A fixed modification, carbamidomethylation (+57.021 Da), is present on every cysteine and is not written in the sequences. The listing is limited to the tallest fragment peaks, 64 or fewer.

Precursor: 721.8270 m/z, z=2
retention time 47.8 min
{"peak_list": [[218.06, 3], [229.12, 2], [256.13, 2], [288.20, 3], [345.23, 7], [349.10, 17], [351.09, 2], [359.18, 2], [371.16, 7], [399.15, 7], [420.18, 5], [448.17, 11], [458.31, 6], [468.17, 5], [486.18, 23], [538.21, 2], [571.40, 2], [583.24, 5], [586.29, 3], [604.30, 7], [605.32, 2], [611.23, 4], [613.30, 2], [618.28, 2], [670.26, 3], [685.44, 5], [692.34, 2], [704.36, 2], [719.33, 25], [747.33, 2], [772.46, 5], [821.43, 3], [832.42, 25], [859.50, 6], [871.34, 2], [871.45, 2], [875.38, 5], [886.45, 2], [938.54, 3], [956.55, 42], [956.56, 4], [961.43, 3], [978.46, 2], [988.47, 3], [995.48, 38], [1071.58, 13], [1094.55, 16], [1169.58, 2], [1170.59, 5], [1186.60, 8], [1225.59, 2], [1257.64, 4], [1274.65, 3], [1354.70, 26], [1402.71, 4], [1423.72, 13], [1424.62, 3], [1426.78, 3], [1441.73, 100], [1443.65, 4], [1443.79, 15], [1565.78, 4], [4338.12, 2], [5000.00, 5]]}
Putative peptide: CGMVYIDSNDIR
P(correct): 99%
Modified residues: only the fixed ones | Calculated monoisotopic mass: 1441.6330 Da | Share of listed intensity explained: 31% | Bonds covered: 7 of 11 | Measured neutral mass: 1441.639 Da | Residues the ladder does not order: C1-G2, S8-D10, I11-R12
Fragment matches: 218.06 (b2) | 288.20 (y2) | 349.10 (b3) | 420.18 (a4) | 448.17 (b4) | 583.24 (a5) | 586.29 (y5-18) | 604.30 (y5) | 611.23 (b5) | 613.30 (y10(2+)) | 719.33 (y6) | 832.42 (y7) | 978.46 (y8-17) | 995.48 (y8) | 1094.55 (y9) | 1225.59 (y10)

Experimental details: The sample originates from Adineta vaga. Sample conditions: material: whole animal soluble protein extract. The protease here was trypsin. Data acquired on timsTOF Pro.